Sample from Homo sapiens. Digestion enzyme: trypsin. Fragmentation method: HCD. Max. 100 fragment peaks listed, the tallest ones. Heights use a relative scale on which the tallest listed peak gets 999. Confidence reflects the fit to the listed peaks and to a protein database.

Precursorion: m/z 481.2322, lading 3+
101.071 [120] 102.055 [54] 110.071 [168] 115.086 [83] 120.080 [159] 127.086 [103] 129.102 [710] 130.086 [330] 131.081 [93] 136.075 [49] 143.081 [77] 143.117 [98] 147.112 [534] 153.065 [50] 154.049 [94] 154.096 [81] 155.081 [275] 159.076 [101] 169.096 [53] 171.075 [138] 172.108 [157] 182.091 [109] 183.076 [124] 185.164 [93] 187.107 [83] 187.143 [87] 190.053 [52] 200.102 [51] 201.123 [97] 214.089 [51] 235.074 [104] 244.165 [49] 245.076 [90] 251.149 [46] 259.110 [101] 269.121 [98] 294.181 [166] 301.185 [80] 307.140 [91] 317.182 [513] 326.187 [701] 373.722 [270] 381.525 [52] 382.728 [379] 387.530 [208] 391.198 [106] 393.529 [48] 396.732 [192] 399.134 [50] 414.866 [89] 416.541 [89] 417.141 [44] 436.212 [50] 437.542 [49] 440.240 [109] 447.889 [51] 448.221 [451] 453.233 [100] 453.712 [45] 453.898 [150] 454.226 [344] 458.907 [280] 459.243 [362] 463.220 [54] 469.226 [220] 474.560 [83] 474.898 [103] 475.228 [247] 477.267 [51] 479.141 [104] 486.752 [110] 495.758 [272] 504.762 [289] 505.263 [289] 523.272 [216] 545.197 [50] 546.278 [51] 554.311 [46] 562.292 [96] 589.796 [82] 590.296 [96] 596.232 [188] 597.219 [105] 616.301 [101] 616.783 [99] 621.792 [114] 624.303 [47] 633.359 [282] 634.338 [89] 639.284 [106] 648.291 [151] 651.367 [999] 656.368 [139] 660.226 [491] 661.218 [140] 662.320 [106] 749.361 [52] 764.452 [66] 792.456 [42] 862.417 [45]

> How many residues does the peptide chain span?
Peptide length = 13 residues.

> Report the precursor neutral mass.
With 1.00728 as the proton mass, (m/z − 1.00728) × 3 = 1440.675 Da.

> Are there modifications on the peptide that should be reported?
Yes, modified as follows: oxidation on M4.

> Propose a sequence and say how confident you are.
QASM(ox)EDIPGRGHK
Confidence: near certain, 99%

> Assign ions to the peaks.
ion	m/z
a1	101.071
E immonium	102.055
H immonium	110.071
y1-H2O	129.102
y1-NH3	130.086
y1	147.112
a2	172.108
b2-H2O	182.091
b2-NH3	183.076
b2	200.102
b3-H2O	269.121
y6^2+	326.187
y7^2+	382.728
y11^3+	414.866
b4-NH3	417.141
y8^2+	440.240
precursor-H2O^3+	475.228
internal SM(ox)ED	479.141
y9-H2O^2+	495.758
y9^2+	504.762
internal PGRGH	505.263
b5-H2O	545.197
y5	554.311
y11-CH4SO^2+	589.796
y11-CH4SO^2+ M+1	590.296
y11^2+	621.792
y6-NH3	634.338
b12-H2O^2+	639.284
b12^2+	648.291
y6	651.367
b6-H2O	660.226
y7	764.452